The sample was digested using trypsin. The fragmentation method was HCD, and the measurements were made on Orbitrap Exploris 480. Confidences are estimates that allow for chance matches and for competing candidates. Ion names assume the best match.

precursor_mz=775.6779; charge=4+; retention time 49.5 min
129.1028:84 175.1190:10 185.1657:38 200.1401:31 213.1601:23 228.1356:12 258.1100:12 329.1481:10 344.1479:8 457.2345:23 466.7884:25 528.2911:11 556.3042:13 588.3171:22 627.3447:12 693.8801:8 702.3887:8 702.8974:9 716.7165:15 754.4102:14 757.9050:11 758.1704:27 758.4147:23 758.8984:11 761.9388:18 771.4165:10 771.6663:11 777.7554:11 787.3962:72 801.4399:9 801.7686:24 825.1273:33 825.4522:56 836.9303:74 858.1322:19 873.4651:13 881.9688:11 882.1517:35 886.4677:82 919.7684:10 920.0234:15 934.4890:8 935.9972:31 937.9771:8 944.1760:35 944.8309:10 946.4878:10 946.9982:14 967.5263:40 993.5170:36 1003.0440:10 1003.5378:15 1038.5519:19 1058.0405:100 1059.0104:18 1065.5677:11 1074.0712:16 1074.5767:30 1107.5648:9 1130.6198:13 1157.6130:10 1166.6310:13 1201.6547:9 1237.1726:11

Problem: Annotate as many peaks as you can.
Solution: 175.1190 -> y1 +R; 466.7884 -> y7²⁺; 702.3887 -> y11²⁺; 881.9688 -> y14²⁺ +PFD; 588.3171 -> y14³⁺; 946.4878 -> y15²⁺ +E; 1003.0440 -> y16²⁺ +L; 1038.5519 -> y17²⁺ +A; 1074.0712 -> y18²⁺ +A; 1130.6198 -> y19²⁺ +L; 777.7554 -> y20³⁺ +A; 1201.6547 -> y21²⁺ +A; 801.4399 -> y21³⁺; 1237.1726 -> y22²⁺ +A; 825.1273 -> y22³⁺; 858.1322 -> y23³⁺ +V; 967.5263 -> y27³⁺; 200.1401 -> b2 +AK; 457.2345 -> b5 +AGE; 627.3447 -> b7 +AV; 693.8801 -> y11-NH3²⁺; 873.4651 -> y14-NH3²⁺; 937.9771 -> y15-NH3²⁺; 1065.5677 -> y18-NH3²⁺; 1157.6130 -> y20-NH3²⁺; 771.4165 -> p-NH3⁴⁺; 258.1100 -> internal AGE; 329.1481 -> internal AGEA; 771.6663 -> p-NH3⁴⁺ 13C; 801.7686 -> y21³⁺ 13C; 1003.5378 -> y16²⁺ 13C; 1074.5767 -> y18²⁺ 13C

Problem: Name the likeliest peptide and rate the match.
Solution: AKAGEAVAAALAALEPFDERADFLRELVR (90%)